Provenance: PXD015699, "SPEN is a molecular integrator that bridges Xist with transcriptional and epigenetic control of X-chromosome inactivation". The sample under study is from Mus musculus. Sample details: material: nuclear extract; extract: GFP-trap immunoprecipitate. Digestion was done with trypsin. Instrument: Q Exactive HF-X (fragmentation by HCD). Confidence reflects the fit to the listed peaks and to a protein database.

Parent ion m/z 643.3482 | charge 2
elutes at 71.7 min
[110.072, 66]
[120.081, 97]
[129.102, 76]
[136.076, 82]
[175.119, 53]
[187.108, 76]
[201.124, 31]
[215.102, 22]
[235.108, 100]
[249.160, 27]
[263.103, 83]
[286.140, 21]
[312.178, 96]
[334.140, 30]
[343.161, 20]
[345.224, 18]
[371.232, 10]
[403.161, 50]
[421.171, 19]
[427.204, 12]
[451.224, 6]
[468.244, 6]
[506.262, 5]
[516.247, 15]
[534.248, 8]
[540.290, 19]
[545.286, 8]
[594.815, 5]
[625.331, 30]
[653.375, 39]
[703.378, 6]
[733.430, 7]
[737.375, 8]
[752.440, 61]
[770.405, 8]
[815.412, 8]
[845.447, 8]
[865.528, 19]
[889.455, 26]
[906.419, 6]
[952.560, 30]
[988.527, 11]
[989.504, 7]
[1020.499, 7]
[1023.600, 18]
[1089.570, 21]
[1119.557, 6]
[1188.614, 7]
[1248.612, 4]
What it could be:
  DFASIVLLDHR, probability 0.99
Mods: none | Calculated monoisotopic mass: 1284.6826 Da | Precursor error: -0.6 ppm | Share of listed intensity explained: 62% | Bonds covered: 9 of 10 | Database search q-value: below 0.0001 | Protein: ATP-dependent DNA helicase DDX11 (Ddx11, Q6AXC6) | Position in protein: 852-862 | Organism: Mus musculus | Neutral mass: 1284.682 Da | Residues whose order the peaks leave open: D1-F2
Identified fragments: imm(H) = 110.072, imm(F) = 120.081, y1 = 175.119, int SI = 201.124, a2 = 235.108, b2 = 263.103, y2 = 312.178, b3 = 334.140, int ASIV = 371.232, b4-H2O = 403.161, b4 = 421.171, y3 = 427.204, a5 = 506.262, b5-H2O = 516.247, b5 = 534.248, y4 = 540.290, y5 = 653.375, y6 = 752.440, y7 = 865.528, y8 = 952.560, y9 = 1023.600